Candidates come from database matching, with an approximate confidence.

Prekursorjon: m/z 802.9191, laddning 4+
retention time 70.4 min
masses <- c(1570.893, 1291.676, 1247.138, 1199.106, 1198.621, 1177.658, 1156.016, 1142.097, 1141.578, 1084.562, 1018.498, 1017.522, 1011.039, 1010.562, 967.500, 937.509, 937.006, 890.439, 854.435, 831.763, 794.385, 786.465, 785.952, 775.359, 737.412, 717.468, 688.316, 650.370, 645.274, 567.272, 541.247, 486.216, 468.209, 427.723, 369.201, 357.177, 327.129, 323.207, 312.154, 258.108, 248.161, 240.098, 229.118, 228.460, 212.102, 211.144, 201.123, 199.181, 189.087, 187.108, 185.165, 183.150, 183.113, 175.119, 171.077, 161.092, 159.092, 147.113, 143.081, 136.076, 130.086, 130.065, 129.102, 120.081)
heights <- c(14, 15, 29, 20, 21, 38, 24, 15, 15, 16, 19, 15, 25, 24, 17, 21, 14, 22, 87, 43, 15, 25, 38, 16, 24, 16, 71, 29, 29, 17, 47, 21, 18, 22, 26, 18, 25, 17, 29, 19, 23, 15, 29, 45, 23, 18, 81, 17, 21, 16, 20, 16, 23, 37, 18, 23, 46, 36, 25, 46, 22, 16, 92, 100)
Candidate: EVTSSVLPNDFFSTNPPKAPIIPHSGSIEK [0.90]
Modified residues: none; Theoretical neutral mass: 3207.6452 Da; Precursor mass error: +0.7 ppm; Intensity explained: 46%; Bonds covered: 11 of 29; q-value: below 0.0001; Source protein: Zinc finger protein 830 (ZNF830, Q96NB3); Position in protein: 199-228; Species: Homo sapiens; Measured neutral mass: 3207.647 Da; Residues the ladder does not order: E1-V2, T3-L7, D10-F11, S13-N15, P17-A19, P20-I22, P23-E29
Peak annotations:
m/z 120.081: F immonium
m/z 129.102: y1-H2O
m/z 130.086: y1-NH3
m/z 147.113: y1
m/z 201.123: a2
m/z 229.118: b2
m/z 312.154: b3-H2O
m/z 323.207: internal PPK
m/z 327.129: internal PND
m/z 427.723: y8^2
m/z 486.216: b5-H2O
m/z 737.412: y14^2
m/z 785.952: y15^2
m/z 831.763: y23^3
m/z 854.435: y8
m/z 937.006: y18^2
m/z 937.509: y18^2 13C
m/z 1010.562: y19^2
m/z 1141.578: y21^2
m/z 1177.658: y11
m/z 1198.621: y22^2
m/z 1247.138: y23^2
m/z 1570.893: y15

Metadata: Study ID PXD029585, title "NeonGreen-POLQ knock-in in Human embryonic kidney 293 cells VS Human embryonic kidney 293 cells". Sampled organism(s): Homo sapiens. Recorded for this sample: strain: HEK-293T; material: nuclear extract; extract: mNeonGreen-Trap immunoprecipitation. Proteolysis: trypsin. The instrument was Orbitrap Exploris 480, and the fragmentation method was HCD.